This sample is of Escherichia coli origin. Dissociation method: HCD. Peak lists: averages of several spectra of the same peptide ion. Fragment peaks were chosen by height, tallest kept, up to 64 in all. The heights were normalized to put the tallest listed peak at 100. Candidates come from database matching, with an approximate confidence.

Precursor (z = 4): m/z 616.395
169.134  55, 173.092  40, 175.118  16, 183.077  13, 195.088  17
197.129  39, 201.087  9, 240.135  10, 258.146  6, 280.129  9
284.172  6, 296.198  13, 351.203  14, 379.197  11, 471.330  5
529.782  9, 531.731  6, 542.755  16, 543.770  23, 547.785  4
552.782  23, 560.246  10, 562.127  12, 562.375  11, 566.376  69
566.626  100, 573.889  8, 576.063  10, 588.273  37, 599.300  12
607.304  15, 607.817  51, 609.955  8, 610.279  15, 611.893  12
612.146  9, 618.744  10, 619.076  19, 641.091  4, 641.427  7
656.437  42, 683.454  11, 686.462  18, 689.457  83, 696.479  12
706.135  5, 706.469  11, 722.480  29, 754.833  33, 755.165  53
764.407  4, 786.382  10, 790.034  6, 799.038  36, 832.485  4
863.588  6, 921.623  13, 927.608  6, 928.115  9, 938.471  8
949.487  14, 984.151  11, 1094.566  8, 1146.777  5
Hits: {"EAPVVIEKPKPKPKPKPKPVKK": "99%"}
Chemical formula: C117H204N30O27
Calculated mass: 2461.5512 Da
Explained intensity: 57%
Source protein: Protein TonB (tonB, P02929)
Location: 84-105
Order not fixed by the main ion series: E1-A2, E7-K8, P9-K10, P11-K12, P13-K14, P15-K16, P17-K18, P19-K22
Matched peaks: a_2 = 173.092, b_2-H2O = 183.077, b_2 = 201.087, b_3-H2O = 280.129, internal-PVV = 296.198, b_4-H2O = 379.197, y_4 = 471.330, y_20++++ = 566.376, y_20++++ M+1 = 566.626, y_10++ = 573.889, p-H2O++++ = 611.893, p-NH3++++ = 612.146, y_16+++ = 618.744, y_16+++ M+1 = 619.076, y_17+++ = 656.437, y_12++ = 686.462, y_18+++ = 689.457, y_6 = 696.479, y_19+++ = 722.480, y_20+++ = 754.833, y_20+++ M+1 = 755.165, y_14++ = 799.038, y_8 = 921.623, y_16++ = 927.608, y_16++ M+1 = 928.115, y_17++ = 984.151, y_10 = 1146.777